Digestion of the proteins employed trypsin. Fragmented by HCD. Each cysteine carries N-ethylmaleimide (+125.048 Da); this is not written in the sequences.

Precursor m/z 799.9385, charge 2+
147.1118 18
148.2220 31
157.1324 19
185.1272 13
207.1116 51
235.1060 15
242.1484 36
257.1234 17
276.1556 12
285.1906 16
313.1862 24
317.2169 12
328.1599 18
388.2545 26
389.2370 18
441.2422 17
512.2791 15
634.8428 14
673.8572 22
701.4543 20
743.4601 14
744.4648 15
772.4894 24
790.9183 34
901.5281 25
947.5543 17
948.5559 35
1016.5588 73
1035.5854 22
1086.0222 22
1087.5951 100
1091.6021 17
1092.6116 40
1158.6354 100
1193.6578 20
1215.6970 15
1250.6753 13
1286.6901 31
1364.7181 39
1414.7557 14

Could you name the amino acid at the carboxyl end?
Residue: lysine (K).

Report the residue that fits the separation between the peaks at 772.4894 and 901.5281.
A gap of 129.0387 fits glutamate (E), residue mass 129.0426.

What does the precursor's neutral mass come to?
1597.862 Da. Working: subtract the proton mass 1.00728 from the m/z, then multiply by 2.

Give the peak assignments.
y1 = 147.1118, a2 = 157.1324, b2 = 185.1272, b3 = 242.1484, int. GAQ = 257.1234, a4 = 285.1906, b4 = 313.1862, y3 = 317.2169, int. GAQA = 328.1599, y4 = 388.2545, b5 = 441.2422, b6 = 512.2791, y13-H2O++ = 634.8428, y7 = 701.4543, y8 = 772.4894, y9 = 901.5281, y10 = 1016.5588, y11 = 1087.5951, y12 = 1158.6354, y13 = 1286.6901, y15 = 1414.7557

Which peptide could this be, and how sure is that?
ALGAQAADEASLIAAVK
Estimated confidence: confident

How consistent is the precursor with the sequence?
Calculated m/z 799.9410 implies an error of -3.2 ppm.

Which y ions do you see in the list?
y1, y3, y4, y7, y8, y9, y10, y11, y12, y13 and y15.

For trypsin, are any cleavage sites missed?
Missed sites: 0.

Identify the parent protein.
Saccharopine dehydrogenase [NADP(+), L-glutamate-forming] (FGENESH: predicted gene_9.489, A0A0K3CKT5, Rhodotorula toruloides), residues 624 to 640 (not unique: other genes encoding it, 1).